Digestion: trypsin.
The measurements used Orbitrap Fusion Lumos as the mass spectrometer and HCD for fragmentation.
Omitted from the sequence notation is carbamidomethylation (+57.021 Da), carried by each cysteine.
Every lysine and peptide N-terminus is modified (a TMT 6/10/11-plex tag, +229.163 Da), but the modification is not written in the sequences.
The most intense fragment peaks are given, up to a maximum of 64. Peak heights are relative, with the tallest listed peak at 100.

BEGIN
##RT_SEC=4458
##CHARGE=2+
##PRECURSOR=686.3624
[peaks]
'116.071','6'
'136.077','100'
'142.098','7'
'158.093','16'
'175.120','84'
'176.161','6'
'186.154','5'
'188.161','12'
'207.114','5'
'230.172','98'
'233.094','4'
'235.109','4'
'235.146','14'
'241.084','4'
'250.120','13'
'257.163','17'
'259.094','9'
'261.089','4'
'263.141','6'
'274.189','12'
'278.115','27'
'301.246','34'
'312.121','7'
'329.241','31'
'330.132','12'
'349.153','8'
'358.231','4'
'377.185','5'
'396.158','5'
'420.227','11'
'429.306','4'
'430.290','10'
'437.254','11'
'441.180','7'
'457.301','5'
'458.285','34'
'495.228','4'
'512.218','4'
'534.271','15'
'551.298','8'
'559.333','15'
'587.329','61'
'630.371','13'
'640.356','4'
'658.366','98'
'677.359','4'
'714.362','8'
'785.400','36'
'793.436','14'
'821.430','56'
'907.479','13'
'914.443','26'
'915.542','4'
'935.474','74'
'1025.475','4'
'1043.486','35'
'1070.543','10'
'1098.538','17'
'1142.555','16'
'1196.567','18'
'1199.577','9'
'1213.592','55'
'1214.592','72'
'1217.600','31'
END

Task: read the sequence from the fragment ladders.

The neutral mass is 1370.710 Da for the 2+ precursor at m/z 686.3624.

y ions: C-terminus first, starting mass water plus a proton (19.018):
y1 175.120: +156.102 = R
y2 274.189: +99.069 = V
y3 437.254: +163.065 = Y
y4 551.298: +114.044 = N
y5 714.362: +163.064 = Y
y6 785.400: +71.038 = A
y7 914.443: +129.043 = E
y8 1043.486: +129.043 = E
The last y ion falls 328.23 short of MH+, which corresponds to V with the terminal +229.16

In the b series, reading runs from the N-terminus and begins at a proton (1.007):
b1 329.241: +328.234 = V with the terminal +229.16
b2 458.285: +129.044 = E
b3 587.329: +129.044 = E
b4 658.366: +71.037 = A
b5 821.430: +163.064 = Y
b6 935.474: +114.044 = N
b7 1098.538: +163.064 = Y
The gap from the last b ion to the whole peptide (MH+, less water) is 255.17, which corresponds to a gap that may be R + V (this step gives no order)

Peptide: VEEAYNYVR | calculated mass: 1370.703 Da.

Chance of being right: 0.99
Assigned peaks:
mz,ion
136.077,imm(Y)
230.172,intact tag
658.366,b4
175.120,y1
935.474,b6
587.329,b3
821.430,b5
785.400,y6
1043.486,y8
301.246,a1
458.285,b2
329.241,b1
278.115,int. YN
914.443,y7
257.163,y2-NH3
1098.538,b7
158.093,y1-NH3
559.333,a3
534.271,y4-NH3
793.436,a5
235.146,int. YV-CO
250.120,int. YN-CO
630.371,a4
907.479,a6
274.189,y2
330.132,int. EEA
437.254,y3
420.227,y3-NH3
1070.543,a7
430.290,a2
259.094,int. EE
551.298,y4
349.153,int. AYN
714.362,y5
441.180,int. YNY
312.121,int. EEA-H2O
263.141,int. YV
377.185,int. NYV
207.114,int. AY-CO
1025.475,y8-H2O
677.359,parent-H2O 2+
241.084,int. EE-H2O
640.356,b4-H2O
512.218,int. AYNY
235.109,int. AY